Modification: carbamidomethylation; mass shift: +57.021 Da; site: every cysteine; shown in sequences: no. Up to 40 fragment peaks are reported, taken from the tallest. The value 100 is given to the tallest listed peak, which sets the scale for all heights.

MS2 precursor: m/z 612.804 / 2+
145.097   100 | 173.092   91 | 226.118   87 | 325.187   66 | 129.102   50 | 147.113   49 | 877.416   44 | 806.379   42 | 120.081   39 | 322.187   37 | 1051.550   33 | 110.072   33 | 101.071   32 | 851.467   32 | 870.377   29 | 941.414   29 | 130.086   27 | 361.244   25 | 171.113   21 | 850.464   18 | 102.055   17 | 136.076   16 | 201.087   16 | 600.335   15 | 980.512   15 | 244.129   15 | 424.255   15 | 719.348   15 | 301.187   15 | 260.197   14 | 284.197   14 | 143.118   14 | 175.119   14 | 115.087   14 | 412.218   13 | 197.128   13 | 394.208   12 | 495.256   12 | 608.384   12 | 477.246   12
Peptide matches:
  LGIASAQM(ox)DFR	0.99
Modifications: oxidation on M8 | Cleavages seen: 5 of 10 | Measured neutral mass: 1223.593 Da
Peak identities:
145.097   100 unknown | 173.092   91 unknown | 226.118   87 unknown | 325.187   66 unknown | 129.102   50 unknown | 147.113   49 unknown | 877.416   44 y8-CH4SO | 806.379   42 y7-CH4SO | 120.081   39 imm F | 322.187   37 y2 | 1051.550   33 unknown | 110.072   33 unknown | 101.071   32 imm Q | 851.467   32 unknown | 870.377   29 y7 | 941.414   29 y8 | 130.086   27 unknown | 361.244   25 unknown | 171.113   21 b2 | 850.464   18 unknown | 102.055   17 unknown | 136.076   16 unknown | 201.087   16 unknown | 600.335   15 unknown | 980.512   15 unknown | 244.129   15 unknown | 424.255   15 b5-H2O | 719.348   15 y6-CH4SO | 301.187   15 unknown | 260.197   14 unknown | 284.197   14 b3 | 143.118   14 a2 | 175.119   14 y1 | 115.087   14 unknown | 412.218   13 unknown | 197.128   13 unknown | 394.208   12 unknown | 495.256   12 unknown | 608.384   12 unknown | 477.246   12 unknown

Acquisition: Cleavage enzyme: trypsin. These spectra were measured on Q Exactive HF-X.